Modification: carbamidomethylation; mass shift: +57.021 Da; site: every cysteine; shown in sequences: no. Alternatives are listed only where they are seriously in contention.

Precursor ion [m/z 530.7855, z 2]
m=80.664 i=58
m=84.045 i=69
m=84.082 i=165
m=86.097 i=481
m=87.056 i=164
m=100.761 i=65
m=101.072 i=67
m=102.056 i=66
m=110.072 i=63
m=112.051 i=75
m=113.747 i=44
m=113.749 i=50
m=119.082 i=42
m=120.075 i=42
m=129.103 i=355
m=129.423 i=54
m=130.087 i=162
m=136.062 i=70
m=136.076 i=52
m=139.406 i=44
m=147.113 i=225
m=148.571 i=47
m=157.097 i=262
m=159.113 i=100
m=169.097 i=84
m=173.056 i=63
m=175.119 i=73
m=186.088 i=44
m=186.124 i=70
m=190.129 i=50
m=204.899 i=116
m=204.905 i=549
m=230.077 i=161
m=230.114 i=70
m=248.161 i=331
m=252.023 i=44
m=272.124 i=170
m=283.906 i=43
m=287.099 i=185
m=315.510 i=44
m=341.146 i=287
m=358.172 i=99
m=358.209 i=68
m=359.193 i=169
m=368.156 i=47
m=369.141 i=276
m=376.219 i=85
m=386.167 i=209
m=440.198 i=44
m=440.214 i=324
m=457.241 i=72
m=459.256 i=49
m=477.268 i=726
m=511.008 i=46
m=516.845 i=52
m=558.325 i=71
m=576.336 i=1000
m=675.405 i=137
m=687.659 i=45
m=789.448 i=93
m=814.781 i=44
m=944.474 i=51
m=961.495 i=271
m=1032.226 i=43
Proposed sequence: VGDNVVTQTK
Conf.: very strong, 99%
Molecular formula: C44H77N13O17
Matched intensity: 63%
Neutral mass: 1059.556 Da
What each peak is: y5 at 576.336, y4 at 477.268, a2 at 129.103, y2 at 248.161, b4-NH3 at 369.141, y9 at 961.495, b2 at 157.097, y1 at 147.113, b4 at 386.167, int. GDN at 287.099, b3 at 272.124, y3-NH3 at 359.193, immonium K-NH3 at 84.082, immonium N at 87.056, y1-NH3 at 130.087, int. DN at 230.077, y6 at 675.405, a4 at 358.172, y7 at 789.448, y3 at 376.219, y5-H2O at 558.325, int. TQ at 230.114, immonium Q-NH3 at 84.045, y3-H2O at 358.209, immonium Q at 101.072, int. GD at 173.056, y9-NH3 at 944.474, y4-H2O at 459.256, b4-H2O at 368.156

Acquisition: The peptides result from digestion with trypsin. Data were collected on Q Exactive.